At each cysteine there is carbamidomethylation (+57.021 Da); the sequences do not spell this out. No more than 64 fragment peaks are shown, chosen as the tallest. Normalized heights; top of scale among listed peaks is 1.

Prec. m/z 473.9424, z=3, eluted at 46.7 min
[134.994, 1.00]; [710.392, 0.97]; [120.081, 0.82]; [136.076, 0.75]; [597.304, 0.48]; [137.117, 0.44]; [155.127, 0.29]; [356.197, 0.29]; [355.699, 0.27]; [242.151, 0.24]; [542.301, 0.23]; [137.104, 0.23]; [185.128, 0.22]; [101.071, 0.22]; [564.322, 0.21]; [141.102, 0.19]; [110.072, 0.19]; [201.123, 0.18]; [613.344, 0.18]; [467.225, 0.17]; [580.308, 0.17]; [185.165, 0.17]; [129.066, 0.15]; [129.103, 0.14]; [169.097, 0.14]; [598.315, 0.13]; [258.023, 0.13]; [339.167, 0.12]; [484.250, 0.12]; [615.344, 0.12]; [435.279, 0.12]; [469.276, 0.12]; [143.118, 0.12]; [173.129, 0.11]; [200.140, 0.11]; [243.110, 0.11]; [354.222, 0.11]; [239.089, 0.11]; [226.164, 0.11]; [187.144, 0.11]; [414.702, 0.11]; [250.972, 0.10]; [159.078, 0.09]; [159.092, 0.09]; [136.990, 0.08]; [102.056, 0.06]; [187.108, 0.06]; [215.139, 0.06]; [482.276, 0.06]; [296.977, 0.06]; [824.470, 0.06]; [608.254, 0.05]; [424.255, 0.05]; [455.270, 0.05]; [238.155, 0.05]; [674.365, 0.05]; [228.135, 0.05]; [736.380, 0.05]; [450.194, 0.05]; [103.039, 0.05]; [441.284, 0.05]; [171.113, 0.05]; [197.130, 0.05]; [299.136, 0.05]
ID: GALQNIIPASTGAAK[+8.0142] (0.99)
Mods: a heavy SILAC label on K15 | Calculated mass: 1418.7973 Da | Precursor mass error: +5.7 ppm | Intensity explained: 34% | Cleavages seen: 10 of 14 | Protein match: Glyceraldehyde-3-phosphate dehydrogenase (GAPDH, P04406) | Measured neutral mass: 1418.805 Da
Ion assignments:
m/z 710.39: y8
m/z 137.12: y1-H2O
m/z 155.13: y1
m/z 355.70: y8++
m/z 242.15: b3
m/z 542.30: y6
m/z 101.07: a2
m/z 613.34: y7
m/z 467.23: b5-NH3
m/z 580.31: b6-NH3
m/z 129.07: b2
m/z 484.25: b5
m/z 469.28: int LQNI
m/z 354.22: y4
m/z 226.16: y2
m/z 455.27: y5
m/z 228.14: y5++

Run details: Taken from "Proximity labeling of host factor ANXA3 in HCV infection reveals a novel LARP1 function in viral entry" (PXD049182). Sample conditions: organism: Homo sapiens; hepatitis C virus; strain: Huh7.5; material: cell lysate streptavidin pull-down; extract: biotinylated proteins, streptavidin enrichment, in-gel trypsin digest. Protease: trypsin. Recorded with HCD fragmentation (instrument: Q Exactive).